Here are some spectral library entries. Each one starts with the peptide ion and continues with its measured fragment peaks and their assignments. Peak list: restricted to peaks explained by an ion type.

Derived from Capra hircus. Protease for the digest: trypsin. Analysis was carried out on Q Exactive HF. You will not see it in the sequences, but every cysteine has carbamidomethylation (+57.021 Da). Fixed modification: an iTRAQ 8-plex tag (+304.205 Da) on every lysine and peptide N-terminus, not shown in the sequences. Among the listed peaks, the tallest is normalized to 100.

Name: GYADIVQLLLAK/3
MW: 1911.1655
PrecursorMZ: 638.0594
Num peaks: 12
101.071 19 immonium Q
228.135 12 internal VQ
362.233 8 b1
451.311 46 y1
522.350 37 y2
525.294 13 b2
635.442 20 y3
711.358 100 b4
748.528 14 y4
824.442 64 b5
923.509 32 b6
1051.562 30 b7
Conf.: 99%

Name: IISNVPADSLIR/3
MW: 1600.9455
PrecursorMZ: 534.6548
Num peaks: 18
141.104 11 internal PA-CO
169.098 8 internal PA
175.120 44 y1
271.178 12 y2-NH3
284.125 17 internal PAD
371.157 10 internal PADS
386.222 7 y7^2+
390.300 15 a1
418.294 100 b1
484.243 7 internal PADSL
488.321 40 y4
531.377 23 b2
600.402 18 b3-H2O
603.349 21 y5
618.414 14 b3
674.384 21 y6
732.452 32 b4
771.437 79 y7
Conf.: 99%

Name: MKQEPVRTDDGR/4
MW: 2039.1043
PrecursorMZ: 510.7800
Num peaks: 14
101.071 10 immonium Q
102.055 10 immonium E
104.054 12 immonium M
112.087 13 immonium R-NH3
158.093 13 y1-NH3
175.120 23 y1
232.141 100 y2
347.169 25 y3
434.777 19 b2^2+
436.250 10 b1
458.237 22 y8^2+
498.809 13 b3^2+
563.240 9 y5
563.338 13 b4^2+
Conf.: 99%

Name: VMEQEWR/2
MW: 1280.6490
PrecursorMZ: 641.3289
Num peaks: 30
101.071 14 immonium Q
102.055 12 immonium E
104.053 13 immonium M
112.087 13 immonium R-NH3
158.092 27 y1-NH3
159.091 46 immonium W
175.119 82 y1
240.098 14 internal EQ-H2O
258.109 19 internal EQ
261.091 8 internal ME
344.171 35 y2-NH3
361.198 100 y2
369.142 6 internal EQE-H2O
376.282 15 a1
387.152 8 internal EQE
389.149 13 internal MEQ
404.277 70 b1
490.245 11 y3
518.187 9 internal MEQE
535.318 24 b2
601.277 11 y4-NH3
618.298 39 y4
636.365 6 a3
664.360 26 b3
729.324 9 y5-H2O
747.341 32 y5
792.421 21 b4
878.381 69 y6
893.466 7 a5
921.462 15 b5
Conf.: 99%